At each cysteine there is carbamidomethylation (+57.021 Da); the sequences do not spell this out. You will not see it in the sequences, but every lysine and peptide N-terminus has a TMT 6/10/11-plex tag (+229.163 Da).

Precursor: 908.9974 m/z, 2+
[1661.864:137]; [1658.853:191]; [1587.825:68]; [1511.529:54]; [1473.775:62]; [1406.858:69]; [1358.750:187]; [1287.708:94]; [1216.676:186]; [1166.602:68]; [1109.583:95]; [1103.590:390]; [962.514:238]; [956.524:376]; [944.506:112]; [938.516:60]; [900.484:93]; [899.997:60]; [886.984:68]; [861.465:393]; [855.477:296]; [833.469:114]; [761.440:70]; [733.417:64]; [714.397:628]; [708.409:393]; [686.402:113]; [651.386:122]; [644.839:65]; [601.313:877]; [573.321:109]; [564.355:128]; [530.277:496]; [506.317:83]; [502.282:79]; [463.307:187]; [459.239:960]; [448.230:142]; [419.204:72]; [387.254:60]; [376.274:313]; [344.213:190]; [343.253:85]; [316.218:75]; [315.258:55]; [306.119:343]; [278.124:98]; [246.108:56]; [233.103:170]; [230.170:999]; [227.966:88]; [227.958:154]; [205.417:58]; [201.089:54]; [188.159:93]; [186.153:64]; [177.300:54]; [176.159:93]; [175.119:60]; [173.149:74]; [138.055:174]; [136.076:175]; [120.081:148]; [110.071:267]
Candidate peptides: {"NDAALFTFGSTSK": "confident"}
Mods: only the fixed ones
Molecular formula: C76[13C]8H131N17[15N]2O25
Precursor error: +1.6 ppm
Matched peaks:
120.081,imm F
230.170,tag ion
246.108,int. GST
316.218,a1
344.213,b1
376.274,y1
459.239,b2
463.307,y2
502.282,a3
530.277,b3
564.355,y3
573.321,a4
601.313,b4
651.386,y4
686.402,a5
708.409,y5
714.397,b5
833.469,a6
855.477,y6
861.465,b6
899.997,precursor-H2O++
900.484,precursor-NH3++
938.516,y7-H2O
944.506,b7-H2O
956.524,y7
962.514,b7
1103.590,y8
1109.583,b8
1166.602,b9
1216.676,y9
1287.708,y10
1358.750,y11
1473.775,y12

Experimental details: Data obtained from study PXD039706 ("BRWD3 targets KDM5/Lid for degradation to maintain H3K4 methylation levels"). Taxon: Drosophila melanogaster. The study asks how the Cul4-DDB1 substrate receptor BRWD3 controls H3K4 methylation in Drosophila. Anti-HA immunoprecipitates from embryos expressing BRWD3-HA and from Oregon-R control embryos (three biological replicates each) were TMT-labelled, pooled and analysed together to find BRWD3 interactors. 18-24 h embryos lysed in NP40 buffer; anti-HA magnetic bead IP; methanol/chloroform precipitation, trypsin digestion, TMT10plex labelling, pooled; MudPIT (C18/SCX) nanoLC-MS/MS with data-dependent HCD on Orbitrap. Sample details: material: embryos; time: 18-24 h after egg laying; extract: anti-HA immunoprecipitation; mixed conditions: BRWD3-HA IP and Oregon-R control IP, 3 replicates each. Cleaved with trypsin. Acquisition: HCD on Orbitrap Fusion.